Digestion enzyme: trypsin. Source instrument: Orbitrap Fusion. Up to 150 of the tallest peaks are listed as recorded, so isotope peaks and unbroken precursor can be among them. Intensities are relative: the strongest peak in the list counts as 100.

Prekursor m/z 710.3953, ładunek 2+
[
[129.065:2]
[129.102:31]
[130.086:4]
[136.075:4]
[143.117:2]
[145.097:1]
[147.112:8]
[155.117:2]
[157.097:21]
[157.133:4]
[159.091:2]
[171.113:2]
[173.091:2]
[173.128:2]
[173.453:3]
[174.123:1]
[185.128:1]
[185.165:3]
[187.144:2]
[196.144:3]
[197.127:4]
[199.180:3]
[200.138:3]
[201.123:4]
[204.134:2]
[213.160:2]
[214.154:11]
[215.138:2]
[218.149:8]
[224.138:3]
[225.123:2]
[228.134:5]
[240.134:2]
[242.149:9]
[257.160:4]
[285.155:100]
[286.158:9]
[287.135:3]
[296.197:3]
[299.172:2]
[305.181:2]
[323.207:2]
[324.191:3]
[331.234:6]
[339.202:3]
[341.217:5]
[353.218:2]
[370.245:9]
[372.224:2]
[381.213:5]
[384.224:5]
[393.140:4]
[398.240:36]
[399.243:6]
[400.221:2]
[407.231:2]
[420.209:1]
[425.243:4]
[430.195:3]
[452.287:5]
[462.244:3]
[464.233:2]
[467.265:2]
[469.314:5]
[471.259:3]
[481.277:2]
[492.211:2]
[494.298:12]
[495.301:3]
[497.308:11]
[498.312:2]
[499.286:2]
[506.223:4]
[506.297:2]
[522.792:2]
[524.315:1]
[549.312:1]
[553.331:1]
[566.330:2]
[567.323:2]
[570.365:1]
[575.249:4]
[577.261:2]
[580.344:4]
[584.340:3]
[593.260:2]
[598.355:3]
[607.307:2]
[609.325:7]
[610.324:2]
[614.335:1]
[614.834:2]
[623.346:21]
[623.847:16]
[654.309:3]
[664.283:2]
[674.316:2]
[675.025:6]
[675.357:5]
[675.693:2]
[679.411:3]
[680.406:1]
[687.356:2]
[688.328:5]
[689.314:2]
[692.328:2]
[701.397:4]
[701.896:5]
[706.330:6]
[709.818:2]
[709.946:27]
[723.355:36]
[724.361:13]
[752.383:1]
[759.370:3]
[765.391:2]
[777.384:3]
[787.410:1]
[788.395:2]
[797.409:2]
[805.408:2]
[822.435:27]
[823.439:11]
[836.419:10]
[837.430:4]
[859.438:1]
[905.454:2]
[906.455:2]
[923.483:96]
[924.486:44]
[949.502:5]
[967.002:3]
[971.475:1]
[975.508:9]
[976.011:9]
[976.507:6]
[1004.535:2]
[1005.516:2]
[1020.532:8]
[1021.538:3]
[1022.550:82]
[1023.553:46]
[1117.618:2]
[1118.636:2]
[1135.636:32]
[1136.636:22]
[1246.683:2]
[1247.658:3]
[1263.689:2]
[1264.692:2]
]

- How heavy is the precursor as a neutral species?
  1418.776 Da. Working: subtract the proton mass 1.00728 from the m/z, then multiply by 2.

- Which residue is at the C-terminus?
  Residue: lysine (K).

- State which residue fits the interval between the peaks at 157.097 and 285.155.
  The difference is 128.058, which corresponds to glutamine (Q), residue mass 128.059.

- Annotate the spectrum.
  147.11 = y1, 218.15 = y2, 331.23 = y3, 494.30 = y4, 609.33 = y5, 822.44 = y7, 923.48 = y8, 462.24 = y8(2+), 1022.55 = y9, 1135.64 = y10, 1263.69 = y11, 157.10 = b2, 285.16 = b3, 398.24 = b4, 497.31 = b5, 598.36 = b6, 130.09 = y1-NH3, 200.14 = y2-H2O, 201.12 = y2-NH3, 805.41 = y7-NH3, 906.46 = y8-NH3, 1004.54 = y9-H2O, 1005.52 = y9-NH3, 1117.62 = y10-H2O, 623.35 = y11-H2O(2+), 381.21 = b4-NH3, 580.34 = b6-H2O, 679.41 = b7-H2O, 129.10 = a2, 257.16 = a3, 370.25 = a4, 469.31 = a5, 701.40 = prec-H2O(2+), 157.13 = int LA-CO, 185.13 = int LA, 185.17 = int IV-CO, 213.16 = int IV, 214.15 = int QI-CO, 228.13 = int VQ, 242.15 = int QI, 341.22 = int VQI, 393.14 = int NDY, 430.20 = int TVND, 492.21 = int VNDY, 506.22 = int NDYL, 136.08 = Imm-Y, 286.16 = b3 iso1, 399.24 = b4 iso1, 495.30 = y4 iso1, 498.31 = b5 iso1, 610.32 = y5 iso1, 623.85 = y11-H2O(2+) iso1, 701.90 = prec-H2O(2+) iso1, 823.44 = y7 iso1, 924.49 = y8 iso1, 1023.55 = y9 iso1, 1136.64 = y10 iso1, 1264.69 = y11 iso1

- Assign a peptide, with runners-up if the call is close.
  GVQIVTVNDYLAK
Confidence: 99%
Alternatives: none close

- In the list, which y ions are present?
  y1, y2, y3, y4, y5, y7, y8, y9, y10 and y11.

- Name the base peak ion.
  That peak, m/z 285.155, is b3: the first 3 residues (GVQ), charge 1+.

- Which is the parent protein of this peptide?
  Protein translocase subunit SecA (secA, A0A3E2V460, Enterocloster citroniae), residues 123 to 135; number of other genes with the same peptide: 2.

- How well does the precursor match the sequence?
  The calculated m/z is 710.3957, so the error is -0.6 ppm.